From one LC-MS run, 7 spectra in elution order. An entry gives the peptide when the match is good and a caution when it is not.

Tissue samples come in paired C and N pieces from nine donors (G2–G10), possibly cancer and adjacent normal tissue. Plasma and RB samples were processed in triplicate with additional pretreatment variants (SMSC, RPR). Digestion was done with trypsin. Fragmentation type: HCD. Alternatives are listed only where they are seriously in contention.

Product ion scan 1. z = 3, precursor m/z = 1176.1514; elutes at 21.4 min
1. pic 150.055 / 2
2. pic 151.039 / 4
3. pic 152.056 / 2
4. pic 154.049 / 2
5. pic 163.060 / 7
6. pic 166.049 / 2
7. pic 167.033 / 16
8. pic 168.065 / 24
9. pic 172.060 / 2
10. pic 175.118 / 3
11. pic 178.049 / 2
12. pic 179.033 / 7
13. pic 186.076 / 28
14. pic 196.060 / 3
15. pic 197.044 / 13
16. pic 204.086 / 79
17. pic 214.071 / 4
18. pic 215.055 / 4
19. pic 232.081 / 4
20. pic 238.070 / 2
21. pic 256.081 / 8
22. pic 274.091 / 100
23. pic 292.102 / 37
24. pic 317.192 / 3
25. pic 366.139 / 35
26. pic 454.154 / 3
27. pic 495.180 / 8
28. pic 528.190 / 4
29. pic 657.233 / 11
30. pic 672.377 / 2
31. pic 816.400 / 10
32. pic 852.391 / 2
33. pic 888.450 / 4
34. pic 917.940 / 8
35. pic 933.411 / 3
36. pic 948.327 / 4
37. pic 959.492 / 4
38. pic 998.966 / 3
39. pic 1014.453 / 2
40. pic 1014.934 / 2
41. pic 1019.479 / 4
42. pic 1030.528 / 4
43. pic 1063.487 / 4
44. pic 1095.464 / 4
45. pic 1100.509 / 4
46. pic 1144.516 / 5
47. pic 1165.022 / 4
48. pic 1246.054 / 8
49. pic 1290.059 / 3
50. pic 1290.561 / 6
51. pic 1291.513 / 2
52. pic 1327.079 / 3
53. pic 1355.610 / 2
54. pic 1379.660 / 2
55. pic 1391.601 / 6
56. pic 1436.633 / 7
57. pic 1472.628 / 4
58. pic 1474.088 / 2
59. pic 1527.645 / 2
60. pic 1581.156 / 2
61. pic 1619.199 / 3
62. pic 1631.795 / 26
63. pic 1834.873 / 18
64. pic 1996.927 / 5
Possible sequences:
- GQDSTIAASEQQVAAR + O-linked sugar of composition HexNAc2Hex2NeuAc4 (+1894.646 Da) (site open) (90%)
Measured neutral mass: 3525.432 Da
Explained peaks: HexNAc-2H2O oxonium 168.065; y(1) 175.118; HexNAc-H2O oxonium 186.076; HexNAc oxonium 204.086; NeuAc-H2O oxonium 274.091; NeuAc oxonium 292.102; y(3) 317.192; HexHexNAc oxonium 366.139; Hex2HexNAc oxonium 528.190; HexHexNAcNeuAc oxonium 657.233; y(6) 672.377; Y0^2 816.400; y(8) 888.450; Y1^2 917.940; y(9) 959.492; y(10) 1030.528; Y0 1631.795; Y1 1834.873

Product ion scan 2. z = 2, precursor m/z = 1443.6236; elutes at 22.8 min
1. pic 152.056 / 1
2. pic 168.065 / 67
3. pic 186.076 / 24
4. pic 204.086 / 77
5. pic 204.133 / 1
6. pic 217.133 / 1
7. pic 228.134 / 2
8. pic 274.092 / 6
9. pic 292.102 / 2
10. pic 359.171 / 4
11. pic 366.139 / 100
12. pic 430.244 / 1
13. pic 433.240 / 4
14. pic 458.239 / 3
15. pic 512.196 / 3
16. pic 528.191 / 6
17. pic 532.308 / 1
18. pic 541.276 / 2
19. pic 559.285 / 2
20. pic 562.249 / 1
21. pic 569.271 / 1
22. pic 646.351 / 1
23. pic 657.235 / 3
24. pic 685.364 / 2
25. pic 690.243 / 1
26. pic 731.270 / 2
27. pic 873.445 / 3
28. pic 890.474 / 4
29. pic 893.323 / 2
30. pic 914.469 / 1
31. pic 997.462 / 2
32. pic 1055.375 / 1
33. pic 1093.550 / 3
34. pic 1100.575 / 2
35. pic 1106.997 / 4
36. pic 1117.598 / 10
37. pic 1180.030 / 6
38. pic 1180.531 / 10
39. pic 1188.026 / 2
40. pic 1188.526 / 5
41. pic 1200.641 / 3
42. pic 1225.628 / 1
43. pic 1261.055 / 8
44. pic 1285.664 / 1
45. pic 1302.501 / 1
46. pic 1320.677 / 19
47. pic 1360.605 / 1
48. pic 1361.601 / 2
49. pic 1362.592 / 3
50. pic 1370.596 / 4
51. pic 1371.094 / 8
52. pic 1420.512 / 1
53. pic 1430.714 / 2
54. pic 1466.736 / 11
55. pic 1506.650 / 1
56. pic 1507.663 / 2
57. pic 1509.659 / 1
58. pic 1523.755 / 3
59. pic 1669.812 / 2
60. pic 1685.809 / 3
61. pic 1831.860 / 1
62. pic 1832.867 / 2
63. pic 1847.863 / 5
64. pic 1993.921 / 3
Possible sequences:
- VQPFNVTQGK, glycosylated (about 1769 Da of glycan, composition uncertain) (90%)
Measured neutral mass: 2885.233 Da
Explained peaks: HexNAc-2H2O oxonium 168.065; HexNAc-H2O oxonium 186.076; HexNAc oxonium 204.086; y(2) 204.133; b(2) 228.134; internal PFN 359.171; HexHexNAc oxonium 366.139; y(4) 433.240; internal PFNV 458.239; HexHexNAcFuc oxonium 512.196; Hex2HexNAc oxonium 528.191; y(5) 532.308; internal PFNVT 559.285; b(5)-NH3 569.271; y(6) 646.351; b(6) 685.364; y(8)-NH3 873.445; y(8) 890.474; b(8) 914.469; Y0 1117.598; Y1 1320.677; Y1+Fuc 1466.736; Y2 1523.755; Y2+Fuc 1669.812; Y3 1685.809; Y4 1847.863

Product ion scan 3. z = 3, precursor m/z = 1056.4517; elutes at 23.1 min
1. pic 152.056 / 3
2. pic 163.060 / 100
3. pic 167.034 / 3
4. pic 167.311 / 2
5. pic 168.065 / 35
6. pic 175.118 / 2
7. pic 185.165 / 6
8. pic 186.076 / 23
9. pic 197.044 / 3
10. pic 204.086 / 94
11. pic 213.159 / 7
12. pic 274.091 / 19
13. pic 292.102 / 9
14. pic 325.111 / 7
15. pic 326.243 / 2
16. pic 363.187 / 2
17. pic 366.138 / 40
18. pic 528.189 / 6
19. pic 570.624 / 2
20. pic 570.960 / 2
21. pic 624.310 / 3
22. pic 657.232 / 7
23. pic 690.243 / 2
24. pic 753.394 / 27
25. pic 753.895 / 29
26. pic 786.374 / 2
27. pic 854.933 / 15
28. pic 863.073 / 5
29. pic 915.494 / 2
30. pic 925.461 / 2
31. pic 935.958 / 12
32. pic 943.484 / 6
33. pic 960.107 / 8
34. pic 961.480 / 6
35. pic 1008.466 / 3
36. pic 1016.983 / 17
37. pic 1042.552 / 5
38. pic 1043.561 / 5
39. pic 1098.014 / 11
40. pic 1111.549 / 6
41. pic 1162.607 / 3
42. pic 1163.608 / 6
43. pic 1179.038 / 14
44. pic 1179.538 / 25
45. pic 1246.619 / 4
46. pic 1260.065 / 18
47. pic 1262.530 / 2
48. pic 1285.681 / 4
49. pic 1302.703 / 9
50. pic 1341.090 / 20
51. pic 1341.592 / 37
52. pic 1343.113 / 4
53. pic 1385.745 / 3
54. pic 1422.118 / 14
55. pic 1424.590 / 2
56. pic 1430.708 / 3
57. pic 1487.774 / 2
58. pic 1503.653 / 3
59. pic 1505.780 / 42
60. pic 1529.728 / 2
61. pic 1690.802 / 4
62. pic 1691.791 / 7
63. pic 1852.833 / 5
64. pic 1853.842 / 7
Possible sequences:
- VLLTYDTHVNK carrying about 1865 Da of N-glycan of unsettled composition (90%)
Measured neutral mass: 3166.333 Da
Explained peaks: HexNAc-2H2O oxonium 168.065; a(2) 185.165; HexNAc-H2O oxonium 186.076; HexNAc oxonium 204.086; b(2) 213.159; b(3) 326.243; HexHexNAc oxonium 366.138; Hex2HexNAc oxonium 528.189; Y3^3 624.310; Y1^2 753.394; Y1^2 13C 753.895; Y2^2 854.933; a(8) 915.494; b(8)-H2O 925.461; Y3^2 935.958; b(8) 943.484; Y4^2 1016.983; b(9) 1042.552; b(9) 13C 1043.561; Y5^2 1098.014; Y0 1302.703; Y1 1505.780

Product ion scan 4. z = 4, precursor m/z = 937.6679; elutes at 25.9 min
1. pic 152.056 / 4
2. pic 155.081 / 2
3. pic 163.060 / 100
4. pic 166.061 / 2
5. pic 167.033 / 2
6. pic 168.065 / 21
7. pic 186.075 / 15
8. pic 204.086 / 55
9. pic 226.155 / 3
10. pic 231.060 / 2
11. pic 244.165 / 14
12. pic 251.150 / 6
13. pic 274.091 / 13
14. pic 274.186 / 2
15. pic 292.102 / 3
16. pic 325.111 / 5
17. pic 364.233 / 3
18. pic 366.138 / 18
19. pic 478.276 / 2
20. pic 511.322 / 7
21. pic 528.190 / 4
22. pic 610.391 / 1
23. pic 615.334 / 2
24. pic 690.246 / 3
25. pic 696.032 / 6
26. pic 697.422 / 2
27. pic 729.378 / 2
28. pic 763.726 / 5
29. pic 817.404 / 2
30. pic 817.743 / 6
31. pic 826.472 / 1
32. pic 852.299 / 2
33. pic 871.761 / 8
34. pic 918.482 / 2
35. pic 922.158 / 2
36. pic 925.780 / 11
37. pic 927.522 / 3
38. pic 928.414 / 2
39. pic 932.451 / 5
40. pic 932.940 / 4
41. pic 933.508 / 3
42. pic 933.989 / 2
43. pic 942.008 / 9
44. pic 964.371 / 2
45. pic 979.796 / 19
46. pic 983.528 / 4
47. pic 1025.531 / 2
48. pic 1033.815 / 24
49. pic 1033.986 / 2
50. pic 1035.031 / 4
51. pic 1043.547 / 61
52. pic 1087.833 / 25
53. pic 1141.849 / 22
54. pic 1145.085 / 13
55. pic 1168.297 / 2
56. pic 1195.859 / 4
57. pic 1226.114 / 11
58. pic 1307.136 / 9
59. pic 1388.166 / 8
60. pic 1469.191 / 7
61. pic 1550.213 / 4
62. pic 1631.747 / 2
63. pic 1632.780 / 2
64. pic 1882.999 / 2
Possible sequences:
- LHINHNNLTESVGPLPK plus an N-glycan near 1865 Da; its composition is open (90%)
Measured neutral mass: 3746.642 Da
Explained peaks: internal GP 155.081; HexNAc-2H2O oxonium 168.065; HexNAc-H2O oxonium 186.075; HexNAc oxonium 204.086; y(2)-H2O 226.155; y(2) 244.165; b(2) 251.150; b(3) 364.233; HexHexNAc oxonium 366.138; b(4) 478.276; y(5) 511.322; Hex2HexNAc oxonium 528.190; y(6) 610.391; b(5) 615.334; Y1^3 696.032; y(7) 697.422; b(6) 729.378; Y2^3 763.726; Y3^3 817.743; y(8) 826.472; Y4^3 871.761; Y5^3 925.780; Y0^2 942.008; Y1^2 1043.547; Y2^2 1145.085; Y3^2 1226.114; Y4^2 1307.136; Y5^2 1388.166; Y0 1882.999

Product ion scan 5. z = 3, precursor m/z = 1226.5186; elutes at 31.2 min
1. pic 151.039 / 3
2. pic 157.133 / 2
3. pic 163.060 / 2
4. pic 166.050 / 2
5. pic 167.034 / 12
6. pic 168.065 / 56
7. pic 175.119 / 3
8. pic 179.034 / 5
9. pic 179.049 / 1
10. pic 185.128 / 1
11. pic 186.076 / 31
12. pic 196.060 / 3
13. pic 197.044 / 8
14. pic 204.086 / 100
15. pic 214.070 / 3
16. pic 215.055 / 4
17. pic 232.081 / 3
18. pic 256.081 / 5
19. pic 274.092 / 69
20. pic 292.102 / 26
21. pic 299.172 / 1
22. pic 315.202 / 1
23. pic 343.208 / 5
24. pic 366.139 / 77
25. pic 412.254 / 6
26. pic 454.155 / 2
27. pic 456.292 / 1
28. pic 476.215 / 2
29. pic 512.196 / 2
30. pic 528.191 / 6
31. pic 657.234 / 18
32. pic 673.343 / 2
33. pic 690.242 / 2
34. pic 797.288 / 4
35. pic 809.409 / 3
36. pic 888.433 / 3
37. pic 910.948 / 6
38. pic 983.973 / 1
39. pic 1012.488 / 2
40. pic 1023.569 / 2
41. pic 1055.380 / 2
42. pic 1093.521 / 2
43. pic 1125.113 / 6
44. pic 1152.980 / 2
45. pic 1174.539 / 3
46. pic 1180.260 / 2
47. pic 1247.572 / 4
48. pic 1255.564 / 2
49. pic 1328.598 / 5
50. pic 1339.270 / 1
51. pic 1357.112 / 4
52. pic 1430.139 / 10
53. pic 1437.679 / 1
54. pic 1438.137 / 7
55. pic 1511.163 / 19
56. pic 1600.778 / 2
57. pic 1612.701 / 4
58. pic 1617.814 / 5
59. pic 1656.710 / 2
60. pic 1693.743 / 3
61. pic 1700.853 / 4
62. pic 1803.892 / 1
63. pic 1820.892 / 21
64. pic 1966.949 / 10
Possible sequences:
- LGFLGN[Glycan:HexNAc4Hex5Fuc1NeuAc1]QSQGC[Carbamidomethyl]LPAR (90%)
Chemical formula: C148H241N27O78S
Calculated mass: 3676.5442 Da
Error: -2.8 ppm
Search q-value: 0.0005
Measured neutral mass: 3676.534 Da
Order not fixed by the main ion series: L1-Q7, S8-Q9, G10-C11, P13-A14
Explained peaks: HexNAc-2H2O oxonium 168.065; y(1) 175.119; HexNAc-H2O oxonium 186.076; HexNAc oxonium 204.086; NeuAc-H2O oxonium 274.092; NeuAc oxonium 292.102; y(3) 343.208; HexHexNAc oxonium 366.139; y(4) 456.292; HexHexNAcFuc oxonium 512.196; Hex2HexNAc oxonium 528.191; HexHexNAcNeuAc oxonium 657.234; y(6) 673.343; Y0^2 809.409; y(8) 888.433; Y1^2 910.948; Y1+Fuc^2 983.973; Y2^2 1012.488; Y3^2 1093.521; Y4^2 1174.539; Y5^2 1255.564; Y0 1617.814; Y1 1820.892; Y1+Fuc 1966.949

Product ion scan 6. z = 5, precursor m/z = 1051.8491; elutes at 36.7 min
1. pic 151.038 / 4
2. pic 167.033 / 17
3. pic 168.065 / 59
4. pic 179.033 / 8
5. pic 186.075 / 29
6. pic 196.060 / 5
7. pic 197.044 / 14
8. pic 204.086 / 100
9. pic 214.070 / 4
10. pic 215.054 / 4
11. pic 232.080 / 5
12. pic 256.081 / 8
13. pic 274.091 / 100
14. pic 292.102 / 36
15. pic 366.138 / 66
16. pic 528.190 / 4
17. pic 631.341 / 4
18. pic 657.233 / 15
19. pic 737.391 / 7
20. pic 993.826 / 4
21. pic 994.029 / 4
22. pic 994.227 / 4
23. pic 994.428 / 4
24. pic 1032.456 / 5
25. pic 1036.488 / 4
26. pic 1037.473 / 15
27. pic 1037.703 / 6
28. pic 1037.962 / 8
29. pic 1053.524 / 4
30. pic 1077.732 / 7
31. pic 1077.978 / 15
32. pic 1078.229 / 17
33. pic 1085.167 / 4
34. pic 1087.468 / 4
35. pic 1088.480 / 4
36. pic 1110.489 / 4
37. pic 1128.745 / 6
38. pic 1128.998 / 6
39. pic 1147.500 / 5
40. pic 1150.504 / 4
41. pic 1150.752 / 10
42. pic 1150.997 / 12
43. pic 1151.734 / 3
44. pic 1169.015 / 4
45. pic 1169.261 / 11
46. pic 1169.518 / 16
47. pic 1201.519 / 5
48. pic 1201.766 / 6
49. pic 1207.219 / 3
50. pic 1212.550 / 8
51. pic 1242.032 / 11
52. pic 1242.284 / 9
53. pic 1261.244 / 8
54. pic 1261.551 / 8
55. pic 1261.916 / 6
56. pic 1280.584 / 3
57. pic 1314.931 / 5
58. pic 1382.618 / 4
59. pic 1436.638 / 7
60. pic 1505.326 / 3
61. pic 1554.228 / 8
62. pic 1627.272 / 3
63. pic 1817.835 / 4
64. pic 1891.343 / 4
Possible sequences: unassigned
Measured neutral mass: 5254.209 Da

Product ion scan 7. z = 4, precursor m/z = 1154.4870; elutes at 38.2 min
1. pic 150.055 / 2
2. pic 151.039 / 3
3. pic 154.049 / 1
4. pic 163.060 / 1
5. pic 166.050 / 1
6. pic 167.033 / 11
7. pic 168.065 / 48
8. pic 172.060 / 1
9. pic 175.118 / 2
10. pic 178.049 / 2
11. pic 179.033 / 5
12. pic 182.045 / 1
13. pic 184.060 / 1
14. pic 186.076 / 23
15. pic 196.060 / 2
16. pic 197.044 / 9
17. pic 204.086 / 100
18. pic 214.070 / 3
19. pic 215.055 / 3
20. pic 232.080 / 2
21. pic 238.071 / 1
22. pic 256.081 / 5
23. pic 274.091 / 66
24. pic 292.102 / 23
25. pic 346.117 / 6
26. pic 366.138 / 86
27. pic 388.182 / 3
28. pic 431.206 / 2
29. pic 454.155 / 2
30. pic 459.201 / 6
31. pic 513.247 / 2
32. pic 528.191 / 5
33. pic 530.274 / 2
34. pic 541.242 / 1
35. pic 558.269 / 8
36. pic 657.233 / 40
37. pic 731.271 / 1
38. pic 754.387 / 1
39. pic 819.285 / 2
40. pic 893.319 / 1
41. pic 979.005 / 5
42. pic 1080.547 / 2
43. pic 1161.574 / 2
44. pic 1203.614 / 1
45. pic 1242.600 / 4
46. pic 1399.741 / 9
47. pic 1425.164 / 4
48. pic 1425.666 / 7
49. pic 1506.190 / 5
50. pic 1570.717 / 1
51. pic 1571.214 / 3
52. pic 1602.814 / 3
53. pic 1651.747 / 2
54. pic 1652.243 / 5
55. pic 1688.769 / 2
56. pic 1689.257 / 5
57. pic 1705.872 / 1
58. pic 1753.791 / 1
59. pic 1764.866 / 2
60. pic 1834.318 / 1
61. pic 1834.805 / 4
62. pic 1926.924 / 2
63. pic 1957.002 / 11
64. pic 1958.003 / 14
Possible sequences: not identified
Measured neutral mass: 4613.919 Da